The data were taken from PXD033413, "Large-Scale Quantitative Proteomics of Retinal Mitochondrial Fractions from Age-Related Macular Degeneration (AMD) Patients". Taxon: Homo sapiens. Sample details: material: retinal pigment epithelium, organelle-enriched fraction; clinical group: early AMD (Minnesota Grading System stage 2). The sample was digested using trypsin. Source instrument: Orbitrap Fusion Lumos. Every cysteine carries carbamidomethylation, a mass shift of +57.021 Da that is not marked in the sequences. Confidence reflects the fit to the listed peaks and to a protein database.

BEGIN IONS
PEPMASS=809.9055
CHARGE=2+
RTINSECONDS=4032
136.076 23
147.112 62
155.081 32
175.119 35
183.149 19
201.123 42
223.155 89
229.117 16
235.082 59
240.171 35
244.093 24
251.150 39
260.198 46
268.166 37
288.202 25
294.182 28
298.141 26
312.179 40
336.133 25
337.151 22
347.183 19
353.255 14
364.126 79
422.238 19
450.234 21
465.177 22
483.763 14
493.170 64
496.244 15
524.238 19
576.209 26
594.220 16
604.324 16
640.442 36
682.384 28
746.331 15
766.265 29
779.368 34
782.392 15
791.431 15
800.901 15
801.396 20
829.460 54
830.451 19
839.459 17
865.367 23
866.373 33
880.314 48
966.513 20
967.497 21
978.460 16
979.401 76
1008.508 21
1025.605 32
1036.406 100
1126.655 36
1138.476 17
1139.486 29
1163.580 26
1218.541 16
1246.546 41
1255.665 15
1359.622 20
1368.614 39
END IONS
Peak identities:
1036.406,b10
364.126,b3
493.170,b4
147.112,y1
235.082,b2
880.314,b8
260.198,y2
1246.546,b12
268.166,internal-GPL
640.442,y6
1126.655,y11
1025.605,y10
766.265,b7
576.209,b5-H2O
336.133,a3
465.177,a4
1359.622,b13
801.396,precursor-NH3++
1218.541,a12
594.220,b5
800.901,precursor-H2O++
Shortlist:
#1 HN(-17.03)EETGDNVGPLIIK	0.75
#2 none of these	0.25
Precursor neutral mass: 1617.796 Da